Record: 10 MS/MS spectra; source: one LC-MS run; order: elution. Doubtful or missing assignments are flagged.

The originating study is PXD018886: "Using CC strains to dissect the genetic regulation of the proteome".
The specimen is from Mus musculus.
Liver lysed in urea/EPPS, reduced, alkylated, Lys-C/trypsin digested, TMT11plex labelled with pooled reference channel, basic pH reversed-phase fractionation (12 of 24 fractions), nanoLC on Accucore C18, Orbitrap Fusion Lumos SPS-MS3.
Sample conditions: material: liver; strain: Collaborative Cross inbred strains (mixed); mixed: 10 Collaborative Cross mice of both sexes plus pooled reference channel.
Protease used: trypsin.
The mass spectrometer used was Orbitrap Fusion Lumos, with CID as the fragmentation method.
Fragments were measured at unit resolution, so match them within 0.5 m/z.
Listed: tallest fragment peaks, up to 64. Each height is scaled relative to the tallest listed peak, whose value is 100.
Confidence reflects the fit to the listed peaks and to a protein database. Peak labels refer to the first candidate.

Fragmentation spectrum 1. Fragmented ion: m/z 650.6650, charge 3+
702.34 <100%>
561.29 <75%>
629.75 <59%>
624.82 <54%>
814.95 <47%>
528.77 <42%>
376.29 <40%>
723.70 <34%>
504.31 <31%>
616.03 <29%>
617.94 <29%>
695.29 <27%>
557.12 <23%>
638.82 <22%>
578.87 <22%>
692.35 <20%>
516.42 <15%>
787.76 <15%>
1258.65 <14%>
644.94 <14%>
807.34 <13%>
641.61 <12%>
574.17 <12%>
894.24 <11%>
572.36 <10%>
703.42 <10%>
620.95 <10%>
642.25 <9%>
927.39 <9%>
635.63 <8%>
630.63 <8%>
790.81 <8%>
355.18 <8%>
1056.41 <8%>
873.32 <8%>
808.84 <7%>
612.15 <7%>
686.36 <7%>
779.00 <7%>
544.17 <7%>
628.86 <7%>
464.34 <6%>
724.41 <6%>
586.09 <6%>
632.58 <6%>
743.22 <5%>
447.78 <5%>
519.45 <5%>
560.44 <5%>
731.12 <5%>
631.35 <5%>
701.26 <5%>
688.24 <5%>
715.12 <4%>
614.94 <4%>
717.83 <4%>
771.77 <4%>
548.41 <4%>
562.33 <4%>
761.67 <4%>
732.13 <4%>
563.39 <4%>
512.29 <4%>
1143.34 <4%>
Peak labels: 376.29 -> y1 +K[+229.1629] | 504.31 -> y2 +Q | 561.29 -> y3 +G | 692.35 -> y4 +M | 807.34 -> y5 +D | 447.78 -> y6++ +S | 512.29 -> y7++ +E | 624.82 -> y9++ +PQ | 717.83 -> y10++ +W | 702.34 -> b4 | 927.39 -> b6 +PQ | 464.34 -> b6++ | 1056.41 -> b7 +E | 528.77 -> b7++ | 572.36 -> b8++ +S | 1258.65 -> b9 +D | 629.75 -> b9++ | 695.29 -> b10++ +M | 723.70 -> b11++ +G | 787.76 -> b12++ +Q | 620.95 -> b9-H2O++ | 686.36 -> b10-H2O++ | 779.00 -> b12-H2O++ | 644.94 -> p-H2O+++ | 562.33 -> y3 iso1 | 703.42 -> b4 iso1
What it could be:
1. [+229.1629]-ASQWPQESDMGQK[+229.1629], confident, 99%

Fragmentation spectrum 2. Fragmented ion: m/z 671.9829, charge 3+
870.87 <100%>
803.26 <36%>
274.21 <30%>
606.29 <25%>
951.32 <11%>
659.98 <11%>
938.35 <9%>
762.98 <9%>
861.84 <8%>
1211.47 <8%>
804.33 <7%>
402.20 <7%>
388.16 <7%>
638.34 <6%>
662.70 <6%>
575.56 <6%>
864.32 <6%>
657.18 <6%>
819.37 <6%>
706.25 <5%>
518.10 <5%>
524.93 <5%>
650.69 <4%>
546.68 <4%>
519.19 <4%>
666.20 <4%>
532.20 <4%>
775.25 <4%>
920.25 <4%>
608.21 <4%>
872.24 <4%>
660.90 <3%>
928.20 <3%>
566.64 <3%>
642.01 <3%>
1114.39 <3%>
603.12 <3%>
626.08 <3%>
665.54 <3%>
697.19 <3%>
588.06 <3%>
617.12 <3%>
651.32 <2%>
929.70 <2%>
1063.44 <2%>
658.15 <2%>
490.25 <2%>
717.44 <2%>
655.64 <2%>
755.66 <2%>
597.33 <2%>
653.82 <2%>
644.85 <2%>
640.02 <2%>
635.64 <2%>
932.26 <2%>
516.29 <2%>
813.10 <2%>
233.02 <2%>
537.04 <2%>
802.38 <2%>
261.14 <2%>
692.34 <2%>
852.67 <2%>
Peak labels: 274.21 -> y2 +VR | 490.25 -> y4 +TD | 864.32 -> y7 +TC[+57.0215]I | 951.32 -> y8 +S | 1114.39 -> y9 +Y | 1211.47 -> y10 +P | 606.29 -> y10++ | 803.26 -> b4 | 402.20 -> b4++ | 1063.44 -> b6 +PY | 532.20 -> b6++ | 706.25 -> b9++ +STC[+57.0215] | 762.98 -> b10++ +I | 870.87 -> b12++ +TD | 920.25 -> b13++ +V | 861.84 -> b12-H2O++ | 775.25 -> a4
What it could be:
1. [+229.1629]-EC[+57.0215]FHPYSTC[+57.0215]ITDVR, confident, 99%

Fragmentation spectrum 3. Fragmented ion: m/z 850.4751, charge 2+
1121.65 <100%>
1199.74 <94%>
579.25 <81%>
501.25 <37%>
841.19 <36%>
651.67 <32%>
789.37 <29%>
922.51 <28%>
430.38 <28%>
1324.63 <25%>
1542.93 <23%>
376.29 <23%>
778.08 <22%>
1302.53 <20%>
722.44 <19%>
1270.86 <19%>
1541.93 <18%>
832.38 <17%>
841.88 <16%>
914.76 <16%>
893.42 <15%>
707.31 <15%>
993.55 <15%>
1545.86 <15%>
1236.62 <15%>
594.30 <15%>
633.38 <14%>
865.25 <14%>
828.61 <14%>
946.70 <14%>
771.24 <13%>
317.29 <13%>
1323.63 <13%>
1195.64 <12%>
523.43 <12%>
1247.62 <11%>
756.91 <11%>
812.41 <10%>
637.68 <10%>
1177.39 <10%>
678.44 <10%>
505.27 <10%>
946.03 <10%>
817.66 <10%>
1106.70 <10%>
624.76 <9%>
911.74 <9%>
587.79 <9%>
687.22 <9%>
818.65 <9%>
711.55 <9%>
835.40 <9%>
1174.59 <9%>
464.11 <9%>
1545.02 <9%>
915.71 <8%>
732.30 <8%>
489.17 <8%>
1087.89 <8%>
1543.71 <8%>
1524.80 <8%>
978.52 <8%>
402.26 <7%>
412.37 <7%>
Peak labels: 376.29 -> y1 +K[+229.1629] | 523.43 -> y2 +F | 594.30 -> y3 +A | 722.44 -> y4 +Q | 835.40 -> y5 +I | 922.51 -> y6 +S | 993.55 -> y7 +A | 1121.65 -> y9 +GA | 1236.62 -> y10 +D | 1323.63 -> y11 +S | 464.11 -> b2 +[+229.1629]-FS | 579.25 -> b3 +D | 707.31 -> b5 +GA | 865.25 -> b7 +AS | 978.52 -> b8 +I | 1324.63 -> b11 +QAF | 505.27 -> y2-H2O | 841.19 -> p-H2O++
What it could be:
1. [+229.1629]-FSDGAASIQAFK[+229.1629], confident, 99%

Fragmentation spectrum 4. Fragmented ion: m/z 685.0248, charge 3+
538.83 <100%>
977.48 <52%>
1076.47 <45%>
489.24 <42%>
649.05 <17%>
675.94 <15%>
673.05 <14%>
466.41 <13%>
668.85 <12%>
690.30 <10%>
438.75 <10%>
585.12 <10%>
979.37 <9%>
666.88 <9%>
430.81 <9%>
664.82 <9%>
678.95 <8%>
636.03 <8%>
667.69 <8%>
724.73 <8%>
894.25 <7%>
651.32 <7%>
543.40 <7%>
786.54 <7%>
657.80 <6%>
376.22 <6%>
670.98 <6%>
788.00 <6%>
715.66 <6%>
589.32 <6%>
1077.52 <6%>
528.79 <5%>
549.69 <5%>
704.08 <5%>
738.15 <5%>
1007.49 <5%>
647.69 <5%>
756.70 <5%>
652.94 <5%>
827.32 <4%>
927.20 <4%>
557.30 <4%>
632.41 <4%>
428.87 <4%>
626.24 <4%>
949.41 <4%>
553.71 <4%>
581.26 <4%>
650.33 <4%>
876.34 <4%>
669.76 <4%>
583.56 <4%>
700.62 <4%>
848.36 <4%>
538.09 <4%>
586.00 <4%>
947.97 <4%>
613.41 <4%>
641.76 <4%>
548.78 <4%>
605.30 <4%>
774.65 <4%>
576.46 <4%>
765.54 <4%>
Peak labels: 581.26 -> y5 | 979.37 -> y9 | 1076.47 -> y10 +P | 538.83 -> y10++ | 589.32 -> y11++ +T | 543.40 -> b3 +[+229.1629]-VTI | 690.30 -> b4 +M[+15.9949] | 876.34 -> b5 +W | 438.75 -> b5++ | 977.48 -> b6 +T | 489.24 -> b6++ | 1077.52 -> y10 iso1
What it could be:
1. [+229.1629]-VTIM[+15.9949]WTPPDSVVSGYR, fairly confident, 90%

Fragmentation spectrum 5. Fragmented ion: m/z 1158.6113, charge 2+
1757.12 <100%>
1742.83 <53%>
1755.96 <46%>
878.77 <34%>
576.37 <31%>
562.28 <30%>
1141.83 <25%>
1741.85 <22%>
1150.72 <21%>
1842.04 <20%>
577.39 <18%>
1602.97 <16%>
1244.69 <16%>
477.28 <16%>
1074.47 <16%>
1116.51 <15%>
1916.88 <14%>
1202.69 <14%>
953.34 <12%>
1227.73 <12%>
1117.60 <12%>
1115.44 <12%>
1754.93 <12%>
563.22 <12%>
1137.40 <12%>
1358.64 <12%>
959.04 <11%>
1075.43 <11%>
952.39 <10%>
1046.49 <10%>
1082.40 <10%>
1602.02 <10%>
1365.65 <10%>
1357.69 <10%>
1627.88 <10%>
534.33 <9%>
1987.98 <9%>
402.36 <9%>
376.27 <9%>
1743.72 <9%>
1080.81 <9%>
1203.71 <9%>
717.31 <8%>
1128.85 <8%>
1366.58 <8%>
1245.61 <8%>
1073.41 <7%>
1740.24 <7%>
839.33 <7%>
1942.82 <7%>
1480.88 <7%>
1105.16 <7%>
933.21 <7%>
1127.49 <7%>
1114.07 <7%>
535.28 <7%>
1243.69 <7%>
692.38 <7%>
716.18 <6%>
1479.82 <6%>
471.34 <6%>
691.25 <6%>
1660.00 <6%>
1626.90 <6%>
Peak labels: 376.27 -> y1 +K[+229.1629] | 477.28 -> y2 +T | 576.37 -> y3 +V | 691.25 -> y4 +D | 952.39 -> y6 +NF | 1115.44 -> y7 +Y | 1243.69 -> y8 +Q | 1754.93 -> y13 | 402.36 -> b2 +[+229.1629]-TA | 562.28 -> b3 +C[+57.0215] | 1073.41 -> b8 | 534.33 -> a3 | 563.22 -> b3 iso1
What it could be:
1. [+229.1629]-TAC[+57.0215]PGPFLQYNFDVTK[+229.1629], fairly confident, 90%

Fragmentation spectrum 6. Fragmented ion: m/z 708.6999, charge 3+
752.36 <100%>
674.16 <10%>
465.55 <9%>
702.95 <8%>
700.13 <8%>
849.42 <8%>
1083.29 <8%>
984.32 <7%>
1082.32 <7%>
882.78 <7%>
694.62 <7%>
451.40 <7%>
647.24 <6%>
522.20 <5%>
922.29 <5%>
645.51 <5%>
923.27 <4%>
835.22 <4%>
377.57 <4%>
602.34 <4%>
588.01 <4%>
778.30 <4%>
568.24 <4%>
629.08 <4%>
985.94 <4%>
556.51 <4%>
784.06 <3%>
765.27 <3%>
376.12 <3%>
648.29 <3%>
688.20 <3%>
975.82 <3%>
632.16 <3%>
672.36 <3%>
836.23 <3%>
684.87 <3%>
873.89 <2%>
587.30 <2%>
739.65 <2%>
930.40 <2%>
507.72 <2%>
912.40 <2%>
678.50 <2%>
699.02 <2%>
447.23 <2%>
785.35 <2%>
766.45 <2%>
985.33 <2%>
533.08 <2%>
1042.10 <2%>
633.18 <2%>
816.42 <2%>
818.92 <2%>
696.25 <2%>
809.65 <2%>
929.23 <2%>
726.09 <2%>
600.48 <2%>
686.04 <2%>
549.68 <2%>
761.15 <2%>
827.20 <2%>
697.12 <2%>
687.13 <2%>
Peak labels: 647.24 -> y5 | 778.30 -> y6 +M | 835.22 -> y7 +G | 922.29 -> y8 +S | 1082.32 -> y9 +C[+57.0215] | 465.55 -> b5++ | 674.16 -> b9++ | 912.40 -> b5-NH3 | 648.29 -> y5 iso1 | 836.23 -> y7 iso1
What it could be:
1. [+229.1629]-RPLWFIC[+57.0215]SGMGTQWR, confident, 99%

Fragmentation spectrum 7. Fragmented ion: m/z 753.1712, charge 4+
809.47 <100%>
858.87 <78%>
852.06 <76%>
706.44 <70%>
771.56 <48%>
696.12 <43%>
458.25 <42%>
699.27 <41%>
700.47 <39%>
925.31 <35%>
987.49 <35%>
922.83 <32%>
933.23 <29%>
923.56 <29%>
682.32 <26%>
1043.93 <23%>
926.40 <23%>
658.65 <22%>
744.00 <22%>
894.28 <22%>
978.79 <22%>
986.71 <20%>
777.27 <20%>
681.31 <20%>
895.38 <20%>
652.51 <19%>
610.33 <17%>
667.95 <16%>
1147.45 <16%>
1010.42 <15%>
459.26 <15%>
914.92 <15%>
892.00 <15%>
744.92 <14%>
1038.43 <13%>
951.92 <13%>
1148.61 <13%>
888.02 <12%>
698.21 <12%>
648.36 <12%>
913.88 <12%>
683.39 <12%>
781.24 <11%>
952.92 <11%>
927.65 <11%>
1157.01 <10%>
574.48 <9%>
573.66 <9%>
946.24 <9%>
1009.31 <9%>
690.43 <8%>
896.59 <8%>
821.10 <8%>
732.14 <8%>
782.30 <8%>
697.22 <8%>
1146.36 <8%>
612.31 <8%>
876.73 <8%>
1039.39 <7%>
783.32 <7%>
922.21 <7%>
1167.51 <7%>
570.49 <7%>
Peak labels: 682.32 -> y5 | 781.24 -> y6 +V | 894.28 -> y7 +L | 1009.31 -> y8 +D | 1146.36 -> y9 +H | 858.87 -> y12++ +VLK[+229.1629] | 922.83 -> y13++ +Q | 986.71 -> y14++ +Q | 458.25 -> b2 +[+229.1629]-LD | 612.31 -> b4 +PG | 699.27 -> b5 +S | 925.31 -> b7 +PE | 1038.43 -> b8 +L | 681.31 -> b5-H2O | 923.56 -> b13-H2O++ | 459.26 -> b2 iso1 | 683.39 -> y5 iso1 | 926.40 -> b7 iso1 | 1039.39 -> b8 iso1
What it could be:
1. [+229.1629]-LDPGSPELQQVLK[+229.1629]HDLVMNVYR, confident, 99%

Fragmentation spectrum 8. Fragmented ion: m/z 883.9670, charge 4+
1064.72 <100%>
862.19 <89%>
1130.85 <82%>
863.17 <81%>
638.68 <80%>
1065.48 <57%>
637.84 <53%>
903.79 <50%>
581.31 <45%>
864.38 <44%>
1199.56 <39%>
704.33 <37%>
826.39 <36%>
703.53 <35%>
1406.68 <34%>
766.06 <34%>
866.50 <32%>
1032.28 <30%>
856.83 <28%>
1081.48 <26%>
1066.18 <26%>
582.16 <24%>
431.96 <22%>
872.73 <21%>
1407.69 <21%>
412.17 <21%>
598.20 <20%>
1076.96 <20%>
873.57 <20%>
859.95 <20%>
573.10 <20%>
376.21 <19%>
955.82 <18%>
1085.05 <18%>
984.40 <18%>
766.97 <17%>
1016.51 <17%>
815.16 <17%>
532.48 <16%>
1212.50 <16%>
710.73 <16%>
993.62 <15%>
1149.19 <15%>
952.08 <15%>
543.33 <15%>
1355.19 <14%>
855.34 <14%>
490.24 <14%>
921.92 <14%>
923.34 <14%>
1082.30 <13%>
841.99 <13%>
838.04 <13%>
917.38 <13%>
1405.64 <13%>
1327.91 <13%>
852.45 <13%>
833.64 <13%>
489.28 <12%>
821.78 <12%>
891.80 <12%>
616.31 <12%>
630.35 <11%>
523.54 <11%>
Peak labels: 376.21 -> y1 +K[+229.1629] | 862.19 -> y5 | 431.96 -> y5++ | 766.06 -> y11++ | 923.34 -> y14++ +QSV | 1016.51 -> y15++ +W | 1064.72 -> y16++ +P | 543.33 -> b3 +[+229.1629]-TVI | 630.35 -> b4 +S | 1405.64 -> b11
What it could be:
1. [+229.1629]-TVISPGFTEIMPWQSVPLEESLPTC[+57.0215]QK[+229.1629], fairly confident, 90%

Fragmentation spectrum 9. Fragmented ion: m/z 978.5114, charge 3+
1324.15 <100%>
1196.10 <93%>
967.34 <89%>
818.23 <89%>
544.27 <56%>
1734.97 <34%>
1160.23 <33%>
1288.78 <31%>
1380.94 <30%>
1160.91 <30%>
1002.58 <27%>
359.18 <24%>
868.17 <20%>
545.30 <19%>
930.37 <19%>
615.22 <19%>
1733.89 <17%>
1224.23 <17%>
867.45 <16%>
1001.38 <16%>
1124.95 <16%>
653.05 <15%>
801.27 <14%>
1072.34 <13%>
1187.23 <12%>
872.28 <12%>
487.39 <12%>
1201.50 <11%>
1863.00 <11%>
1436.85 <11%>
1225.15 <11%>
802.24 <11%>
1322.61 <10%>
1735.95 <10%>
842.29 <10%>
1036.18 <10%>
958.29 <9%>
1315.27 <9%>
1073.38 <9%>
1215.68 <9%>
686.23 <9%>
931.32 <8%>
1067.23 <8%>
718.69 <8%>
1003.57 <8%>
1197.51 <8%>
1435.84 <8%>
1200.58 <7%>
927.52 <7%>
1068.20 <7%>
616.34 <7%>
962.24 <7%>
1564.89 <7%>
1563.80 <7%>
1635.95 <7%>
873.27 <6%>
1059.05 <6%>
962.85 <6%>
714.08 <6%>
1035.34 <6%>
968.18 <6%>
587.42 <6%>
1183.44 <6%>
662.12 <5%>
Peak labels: 359.18 -> y3 +ALR | 544.27 -> y5 +GQ | 615.22 -> y6 +A | 930.37 -> y9 +EDA | 1001.38 -> y10 +A | 1072.34 -> y11 +A | 1200.58 -> y12 +Q | 872.28 -> b7 | 1035.34 -> b8 +Y | 1322.61 -> b11 +SSI | 1435.84 -> b12 +L | 1563.80 -> b13 +Q | 818.23 -> b14++ +A | 1733.89 -> b15 +V | 867.45 -> b15++ | 967.34 -> b17++ +QA | 1002.58 -> b18++ +A | 1124.95 -> b20++ +ED | 1160.23 -> b21++ +A | 1196.10 -> b22++ +A | 1224.23 -> b23++ +G | 1324.15 -> b25++ +QA | 1183.44 -> y12-NH3 | 686.23 -> y7 or y14++ | 801.27 -> y8 or b6 | 1067.23 -> y21++ or b19++ | 545.30 -> y5 iso1 | 616.34 -> y6 iso1 | 873.27 -> b7 iso1 | 931.32 -> y9 iso1 | 1073.38 -> y11 iso1 | 1564.89 -> b13 iso1
What it could be:
1. [+229.1629]-AVEASNAYSSILQAVQAAEDAAGQALR, confident, 99%

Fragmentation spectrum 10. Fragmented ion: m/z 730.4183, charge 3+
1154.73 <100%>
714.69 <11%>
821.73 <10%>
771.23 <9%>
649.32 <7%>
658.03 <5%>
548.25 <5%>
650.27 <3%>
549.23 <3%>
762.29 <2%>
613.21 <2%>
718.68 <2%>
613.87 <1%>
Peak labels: 548.25 -> y4 | 649.32 -> y5 +T | 762.29 -> y6 +L | 658.03 -> b12++ | 714.69 -> b13++ +I | 771.23 -> b14++ +L | 821.73 -> b15++ +T | 650.27 -> y5 iso1
What it could be:
1. [+229.1629]-SVAALLAGTTEAILTPFER, tentative, 60%
2. other, tentative, 40%